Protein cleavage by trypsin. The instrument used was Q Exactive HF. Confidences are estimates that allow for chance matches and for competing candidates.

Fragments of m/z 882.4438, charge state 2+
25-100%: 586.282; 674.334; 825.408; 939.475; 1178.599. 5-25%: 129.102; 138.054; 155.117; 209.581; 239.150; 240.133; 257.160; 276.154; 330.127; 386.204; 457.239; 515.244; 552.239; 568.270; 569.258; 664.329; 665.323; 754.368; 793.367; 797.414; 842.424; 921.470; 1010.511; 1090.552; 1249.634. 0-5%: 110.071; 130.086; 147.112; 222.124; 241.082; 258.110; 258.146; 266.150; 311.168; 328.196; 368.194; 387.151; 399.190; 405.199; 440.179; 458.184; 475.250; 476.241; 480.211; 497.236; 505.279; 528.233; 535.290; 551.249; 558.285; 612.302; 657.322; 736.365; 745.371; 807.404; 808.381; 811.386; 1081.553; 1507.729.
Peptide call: KQEEAPAAPPAPTAEEK
Reliability: 0.99
Alternatives: none close
Modified residues: none
Calculated mass: 1762.8737 Da
Error: -0.4 ppm
Bond coverage: 13 of 16
Measured neutral mass: 1762.873 Da
Order not fixed by the main ion series: K1-Q2, P12-A14
Fragment ions: y1 147.11; y2 276.15; y3 405.20; y6 674.33; y7 745.37; y8 842.42; y9 939.48; y10 1010.51; y11 1081.55; y12 1178.60; y13 1249.63; y15 1507.73; b2 257.16; b3 386.20; b4 515.24; b5 586.28; b7 754.37; b8 825.41; b11 1090.55; y1-H2O 129.10; y1-NH3 130.09; y2-H2O 258.15; y9-H2O 921.47; b2-H2O 239.15; b2-NH3 240.13; b3-H2O 368.19; b4-H2O 497.24; b5-H2O 568.27; b5-NH3 569.26; b6-H2O 665.32; b7-H2O 736.37; b8-H2O 807.40; b8-NH3 808.38; a5 558.29; a8 797.41; internal QE 258.11; internal APP 266.15; internal APAA 311.17; internal EEA 330.13; internal QEE 387.15; internal PTAE 399.19; internal QEEA 458.18; internal PAAPPA 505.28; internal PPAPTA 535.29